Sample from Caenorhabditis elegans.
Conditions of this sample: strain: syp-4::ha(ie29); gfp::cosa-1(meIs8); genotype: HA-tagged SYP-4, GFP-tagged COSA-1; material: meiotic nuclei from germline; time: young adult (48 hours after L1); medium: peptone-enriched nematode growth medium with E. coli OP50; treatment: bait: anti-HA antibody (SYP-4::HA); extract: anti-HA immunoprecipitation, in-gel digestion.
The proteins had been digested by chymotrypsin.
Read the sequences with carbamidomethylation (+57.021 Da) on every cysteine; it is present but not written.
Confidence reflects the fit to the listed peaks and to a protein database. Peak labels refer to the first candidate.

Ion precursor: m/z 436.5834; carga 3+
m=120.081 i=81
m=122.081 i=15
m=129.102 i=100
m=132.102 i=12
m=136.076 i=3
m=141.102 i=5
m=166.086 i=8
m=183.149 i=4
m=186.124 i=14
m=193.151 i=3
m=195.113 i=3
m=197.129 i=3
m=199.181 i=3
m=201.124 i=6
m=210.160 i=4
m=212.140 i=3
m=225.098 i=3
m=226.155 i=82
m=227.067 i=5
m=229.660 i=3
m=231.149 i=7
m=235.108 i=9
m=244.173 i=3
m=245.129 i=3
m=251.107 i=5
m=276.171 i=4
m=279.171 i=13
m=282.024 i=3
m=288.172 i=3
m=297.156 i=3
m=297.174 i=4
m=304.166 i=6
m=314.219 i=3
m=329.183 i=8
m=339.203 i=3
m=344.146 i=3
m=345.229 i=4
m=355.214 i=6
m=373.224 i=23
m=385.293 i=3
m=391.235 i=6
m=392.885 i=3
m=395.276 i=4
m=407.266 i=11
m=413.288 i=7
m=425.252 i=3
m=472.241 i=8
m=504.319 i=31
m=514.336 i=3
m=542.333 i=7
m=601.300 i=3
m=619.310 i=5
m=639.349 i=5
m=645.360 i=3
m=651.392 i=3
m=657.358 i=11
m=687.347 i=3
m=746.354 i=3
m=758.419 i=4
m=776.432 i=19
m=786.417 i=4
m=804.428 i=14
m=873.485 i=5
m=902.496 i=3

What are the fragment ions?
120.081 Imm-F, 132.102 y1, 186.124 b2, 279.171 y2, 314.219 b3, 329.183 b6^2, 344.146 VED internal, 373.224 FPK internal, 385.293 a4, 395.276 b4-18, 407.266 y3, 413.288 b4, 472.241 KVED internal, 504.319 y4, 514.336 a5, 542.333 b5, 639.349 b6-18, 651.392 y5, 657.358 b6, 776.432 a7, 786.417 b7-18, 804.428 b7

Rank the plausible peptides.
GKKVEDFPKFL (prob. 99%)

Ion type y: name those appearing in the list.
y1, y2, y3, y4 and y5.

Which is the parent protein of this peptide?
Elongation factor 1-alpha (eef-1A.1, P53013), residues 384 to 394.

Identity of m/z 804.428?
m/z 804.428 = b7; the first 7 residues (GKKVEDF), charge 1+.

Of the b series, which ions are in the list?
b2, b3, b4, b5, b6 and b7.